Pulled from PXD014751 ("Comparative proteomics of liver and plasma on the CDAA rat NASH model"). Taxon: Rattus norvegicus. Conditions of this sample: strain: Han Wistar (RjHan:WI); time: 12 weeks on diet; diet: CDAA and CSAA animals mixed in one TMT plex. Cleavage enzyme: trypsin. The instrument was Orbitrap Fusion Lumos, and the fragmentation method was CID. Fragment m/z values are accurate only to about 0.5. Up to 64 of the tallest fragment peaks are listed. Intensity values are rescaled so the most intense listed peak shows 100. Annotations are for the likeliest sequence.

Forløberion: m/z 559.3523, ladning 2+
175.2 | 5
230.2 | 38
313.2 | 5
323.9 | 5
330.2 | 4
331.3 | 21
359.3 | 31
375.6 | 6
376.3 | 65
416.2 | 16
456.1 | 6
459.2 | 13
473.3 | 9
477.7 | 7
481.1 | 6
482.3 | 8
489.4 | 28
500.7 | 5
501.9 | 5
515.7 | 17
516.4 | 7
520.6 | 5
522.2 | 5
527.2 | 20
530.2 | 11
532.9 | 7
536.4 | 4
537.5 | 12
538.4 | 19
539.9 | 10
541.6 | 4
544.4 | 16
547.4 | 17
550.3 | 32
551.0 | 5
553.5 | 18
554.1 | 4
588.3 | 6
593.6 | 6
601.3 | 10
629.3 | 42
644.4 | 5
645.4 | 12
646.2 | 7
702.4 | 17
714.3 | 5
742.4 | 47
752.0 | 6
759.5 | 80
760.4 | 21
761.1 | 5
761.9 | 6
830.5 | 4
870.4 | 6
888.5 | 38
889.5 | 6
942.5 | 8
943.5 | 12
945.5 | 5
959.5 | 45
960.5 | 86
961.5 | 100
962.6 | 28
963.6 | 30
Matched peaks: y1 +K(tmt) = 376.3, y2 +I = 489.4, y4 +GV = 645.4, y5 +G = 702.4, y6 +G = 759.5, b1 +(tmt)-E = 359.3, b2 +G = 416.2, b3 +G = 473.3, b4 +G = 530.2, b5 +V = 629.3, b6 +I = 742.4, a1 = 331.3, a5 = 601.3, precursor-H2O++ = 550.3, y6 isotope = 760.4
Peptide call: (tmt)-EGGGVIK(tmt) [firm, 99%]
Elemental formula: C44[13C]8H90N10[15N]2O14; Intensity explained: 39%; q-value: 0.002